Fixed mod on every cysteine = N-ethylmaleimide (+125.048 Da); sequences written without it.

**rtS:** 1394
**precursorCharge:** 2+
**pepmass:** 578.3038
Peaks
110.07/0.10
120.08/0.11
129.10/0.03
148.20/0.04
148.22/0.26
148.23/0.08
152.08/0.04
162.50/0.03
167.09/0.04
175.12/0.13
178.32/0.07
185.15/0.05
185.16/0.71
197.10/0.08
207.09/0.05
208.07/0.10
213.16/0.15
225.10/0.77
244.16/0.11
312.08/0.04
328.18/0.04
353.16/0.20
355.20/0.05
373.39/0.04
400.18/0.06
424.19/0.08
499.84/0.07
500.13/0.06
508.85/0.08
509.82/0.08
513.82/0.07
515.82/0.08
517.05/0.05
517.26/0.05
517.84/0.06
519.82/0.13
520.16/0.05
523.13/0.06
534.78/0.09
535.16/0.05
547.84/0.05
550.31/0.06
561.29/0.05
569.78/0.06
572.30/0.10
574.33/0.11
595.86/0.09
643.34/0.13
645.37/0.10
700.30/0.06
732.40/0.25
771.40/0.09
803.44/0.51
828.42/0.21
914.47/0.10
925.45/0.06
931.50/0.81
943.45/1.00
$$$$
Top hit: VIDGGAAAQEPK
P(correct): 99%
Mods: none
Chemical formula: C49H82N14O18
Monoisotopic mass: 1154.5932 Da
Precursor error: -0.1 ppm
Cleavages seen: 6 of 11
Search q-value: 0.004
Measured neutral mass: 1154.593 Da
Order not fixed by the main ion series: V1-I2, G5-A6, A8-E10, P11-K12
Assigned peaks:
- y2 +PK, 244.16
- y5 +AQE, 572.30
- y6 +A, 643.34
- y8 +GA, 771.40
- y9 +G, 828.42
- y10 +D, 943.45
- b2 +VI, 213.16
- b3 +D, 328.18
- y1-H2O, 129.10
- y3-H2O, 355.20
- y10-H2O, 925.45
- a2, 185.16
- precursor-NH3++, 569.78
- internal AAQE, 400.18

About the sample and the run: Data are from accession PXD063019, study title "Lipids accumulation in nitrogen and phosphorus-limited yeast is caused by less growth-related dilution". Species listed for the study: Yarrowia lipolytica and Rhodotorula toruloides. Protease: trypsin. Fragmentation was carried out by HCD.